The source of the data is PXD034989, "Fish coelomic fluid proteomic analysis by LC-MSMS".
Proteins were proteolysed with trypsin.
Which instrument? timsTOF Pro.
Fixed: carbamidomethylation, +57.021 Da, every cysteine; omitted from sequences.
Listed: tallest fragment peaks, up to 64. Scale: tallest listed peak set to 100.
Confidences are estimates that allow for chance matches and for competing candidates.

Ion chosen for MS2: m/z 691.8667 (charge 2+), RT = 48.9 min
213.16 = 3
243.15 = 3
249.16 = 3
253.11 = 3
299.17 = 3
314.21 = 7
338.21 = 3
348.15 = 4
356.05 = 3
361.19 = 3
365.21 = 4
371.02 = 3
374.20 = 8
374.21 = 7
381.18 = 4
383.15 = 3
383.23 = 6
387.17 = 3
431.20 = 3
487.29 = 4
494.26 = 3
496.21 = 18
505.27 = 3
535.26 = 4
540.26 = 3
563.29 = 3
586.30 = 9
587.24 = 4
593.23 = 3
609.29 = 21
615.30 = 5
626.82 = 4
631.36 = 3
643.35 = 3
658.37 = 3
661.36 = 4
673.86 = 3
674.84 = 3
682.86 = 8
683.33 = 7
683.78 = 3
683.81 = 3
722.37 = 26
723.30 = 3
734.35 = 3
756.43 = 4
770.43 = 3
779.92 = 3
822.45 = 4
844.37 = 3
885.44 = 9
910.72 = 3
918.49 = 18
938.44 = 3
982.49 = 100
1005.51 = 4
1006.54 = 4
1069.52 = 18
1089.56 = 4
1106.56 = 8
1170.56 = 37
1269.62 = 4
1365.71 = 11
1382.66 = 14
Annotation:
982.49	y(8)+
1170.56	y(10)+
722.37	y(6)+
609.29	y(5)+
1069.52	y(9)+
496.21	y(4)+
918.49	y(8)-CH4SO+
885.44	y(7)+
1106.56	y(10)-CH4SO+
374.20	PYI internal
682.86	p-H2O++
314.21	b(3)+
383.23	b(4)-H2O+
348.15	SPY internal
381.18	y(3)+
756.43	b(7)-H2O+
487.29	PYII internal
1269.62	y(11)+
535.26	y(9)++
661.36	b(6)+
643.35	b(6)-H2O+
658.37	y(6)-CH4SO+
213.16	b(2)+
505.27	YIID internal
Rank 1: IVTSPYIIDM(+15.99)SK - 0.50; or IVTSPYILDM(+15.99)SK - 0.50
Measured neutral mass: 1381.719 Da